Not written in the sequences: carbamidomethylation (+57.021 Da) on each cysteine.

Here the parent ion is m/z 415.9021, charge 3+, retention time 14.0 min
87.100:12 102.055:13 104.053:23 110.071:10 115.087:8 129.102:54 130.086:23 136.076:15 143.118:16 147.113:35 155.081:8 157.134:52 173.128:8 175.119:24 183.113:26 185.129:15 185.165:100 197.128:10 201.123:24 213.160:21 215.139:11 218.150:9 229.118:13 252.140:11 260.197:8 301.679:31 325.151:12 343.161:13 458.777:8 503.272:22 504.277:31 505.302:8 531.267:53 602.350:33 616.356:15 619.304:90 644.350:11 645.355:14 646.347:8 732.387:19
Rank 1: NRPYIPGSTIK
Chance of being right: 99%
Mass error: -2.6 ppm
Explained intensity: 35%
Cleavages seen: 5 of 10
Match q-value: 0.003
Species: Acetivibrio thermocellus
Measured neutral mass: 1244.684 Da
Residues the ladder does not order: N1-Y4, G7-T9
Identified fragments:
| m/z | ion |
|---|---|
| 147.113 | y1 |
| 260.197 | y2 |
| 505.302 | y5 |
| 602.350 | y6 |
| 301.679 | y6^2 |
| 531.267 | b4 |
| 644.350 | b5 |
| 129.102 | y1-H2O |
| 130.086 | y1-NH3 |
| 503.272 | a4 |
| 616.356 | a5 |
| 343.161 | PGST internal |
| 136.076 | immonium Y |

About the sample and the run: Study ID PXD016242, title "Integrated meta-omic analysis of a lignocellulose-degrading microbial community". Conditions of this sample: organism: SEM1b microbial consortium (Ruminiclostridium thermocellum, Coprothermobacter proteolyticus, Methanothermobacter thermautotrophicus and others); material: cells from culture; medium: spruce cellulose medium; time: 13 h. The digestion used trypsin. Measured on Q Exactive (HCD).